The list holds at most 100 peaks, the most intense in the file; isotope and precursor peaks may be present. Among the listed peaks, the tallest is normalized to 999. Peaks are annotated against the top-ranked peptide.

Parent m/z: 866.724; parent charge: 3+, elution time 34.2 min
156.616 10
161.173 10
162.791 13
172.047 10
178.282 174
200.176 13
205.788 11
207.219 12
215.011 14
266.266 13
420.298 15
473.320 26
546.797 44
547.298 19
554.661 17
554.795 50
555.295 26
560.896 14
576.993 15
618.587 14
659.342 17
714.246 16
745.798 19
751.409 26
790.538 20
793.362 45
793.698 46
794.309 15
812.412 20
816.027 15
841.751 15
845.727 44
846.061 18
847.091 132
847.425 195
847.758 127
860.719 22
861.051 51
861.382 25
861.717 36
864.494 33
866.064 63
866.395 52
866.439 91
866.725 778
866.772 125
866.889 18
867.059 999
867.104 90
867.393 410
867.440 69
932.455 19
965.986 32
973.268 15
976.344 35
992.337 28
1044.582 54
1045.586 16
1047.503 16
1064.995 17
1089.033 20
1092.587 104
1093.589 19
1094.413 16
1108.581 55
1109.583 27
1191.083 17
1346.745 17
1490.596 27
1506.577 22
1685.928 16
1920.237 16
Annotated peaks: y4 = 473.320; y6 = 751.409; y7 = 864.494; y9 = 1092.587; y9++ = 546.797; y20+++ = 793.362; b8 = 992.337; b13 = 1506.577; prec-H2O+++ = 860.719; prec-NH3+++ = 861.051; prec+++ = 866.725; y9++ isotope = 547.298; y20+++ isotope = 793.698; prec-NH3+++ isotope = 861.382; prec-NH3+++ 2nd isotope = 861.717; prec+++ isotope = 867.059; prec+++ 2nd isotope = 867.393; y9 isotope = 1093.589
Peptide matches:
  YGHNEM[+15.9949]DEPSTTQPMLYDAVRK: 0.30
  YGHNEMDEPSTTQPM[+15.9949]LYDAVRK: 0.25
  none of these: 0.45
Neutral mass: 2597.150 Da

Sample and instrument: Sample source (organism): Bacillus subtilis subsp. subtilis str. 168. Experimental condition: strain: 168; material: cells, soluble proteome; treatment: in-cell crosslinking with DSSO; extract: crosslinked peptides enriched by cation exchange and size exclusion chromatography. Cleavage enzyme: trypsin. Instrument of acquisition: Orbitrap Fusion Lumos.